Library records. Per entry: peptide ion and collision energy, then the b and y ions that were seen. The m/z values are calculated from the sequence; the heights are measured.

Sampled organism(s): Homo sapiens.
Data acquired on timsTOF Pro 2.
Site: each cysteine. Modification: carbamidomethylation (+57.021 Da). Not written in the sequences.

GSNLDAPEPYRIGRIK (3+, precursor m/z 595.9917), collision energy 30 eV
372.188 62 [b4]
487.215 19 [b5]
501.814 51 [y8^2]
558.252 39 [b6]
614.862 100 [y10^2]
650.380 46 [y11^2]
707.894 62 [y12^2]
764.436 36 [y13^2]
820.431 55 [b15^2]
821.457 39 [y14^2]

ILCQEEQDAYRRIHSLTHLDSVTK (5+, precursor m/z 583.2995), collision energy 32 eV
248.160 52 [y2]
434.261 100 [y4]
549.288 51 [y5]
550.801 75 [y10^2]
619.330 63 [y11^2]
662.372 54 [y6]
799.431 40 [y7]
838.415 33 [b13^2]
900.479 29 [y8]
950.460 44 [b15^2]
1057.526 67 [b17^2]
1070.567 5 [y18^2]
1100.595 23 [y10]
1126.055 46 [b18^2]
1199.609 4 [y20^2]

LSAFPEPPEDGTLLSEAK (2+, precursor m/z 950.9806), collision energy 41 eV
645.324 100 [b6]
742.377 52 [b7]
1354.652 68 [b13]
1385.679 19 [y13]
1482.732 27 [y14]

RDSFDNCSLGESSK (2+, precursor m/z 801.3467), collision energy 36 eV
272.135 48 [b2]
321.177 24 [y3]
359.167 81 [b3]
450.219 100 [y4]
506.236 91 [b4]
507.241 70 [y5]
621.263 47 [b5]
707.357 27 [y7]
867.388 61 [y8]
895.336 66 [b7]
981.431 76 [y9]
982.368 53 [b8]
1095.452 56 [b9]
1096.458 19 [y10]
1152.474 55 [b10]
1281.516 18 [b11]
1330.558 30 [y12]
1368.548 14 [b12]

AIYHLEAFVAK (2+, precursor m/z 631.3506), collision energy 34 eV
464.287 48 [y4]
485.251 39 [b4]
535.324 44 [y5]
598.335 47 [b5]
664.366 32 [y6]
727.377 44 [b6]
777.451 100 [y7]
798.414 26 [b7]
914.509 40 [y8]
945.483 83 [b8]
1044.551 31 [b9]
1077.573 10 [y9]

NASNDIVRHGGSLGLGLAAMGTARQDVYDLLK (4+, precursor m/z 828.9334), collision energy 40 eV
273.119 19 [b3]
373.281 33 [y3]
502.189 17 [b5]
504.254 24 [b9^2]
532.765 10 [b10^2]
561.276 34 [b11^2]
575.317 11 [y9^2]
604.792 49 [b12^2]
615.273 11 [b6]
651.371 15 [y5]
661.334 23 [b13^2]
661.359 18 [y11^2]
689.845 19 [b14^2]
714.342 23 [b7]
746.387 39 [b15^2]
750.440 18 [y6]
755.390 22 [y13^2]
774.898 23 [b16^2]
790.909 23 [y14^2]
826.427 30 [y15^2]
831.440 100 [b17^2]
865.467 23 [y7]
866.958 20 [b18^2]
870.443 19 [b8]
882.969 6 [y16^2]
902.477 9 [b19^2]
911.480 38 [y17^2]
967.997 16 [b20^2]
968.022 18 [y18^2]
996.508 19 [b21^2]
996.533 38 [y19^2]
1007.502 13 [b9]
1082.550 22 [b23^2]
1153.612 16 [y23^2]
1491.766 10 [b15]
1580.810 12 [y14]

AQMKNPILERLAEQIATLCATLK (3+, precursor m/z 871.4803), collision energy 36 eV
331.143 100 [b3]
573.281 37 [b5]
670.334 49 [b6]
705.396 47 [y6]
783.418 55 [b7]
811.938 63 [b14^2]
868.480 38 [b15^2]
877.481 11 [y8]
954.522 62 [b17^2]
990.565 23 [y9]
1020.580 46 [y18^2]
1077.601 51 [y19^2]
1177.122 54 [b21^2]
1181.646 45 [b10]
1207.169 45 [y21^2]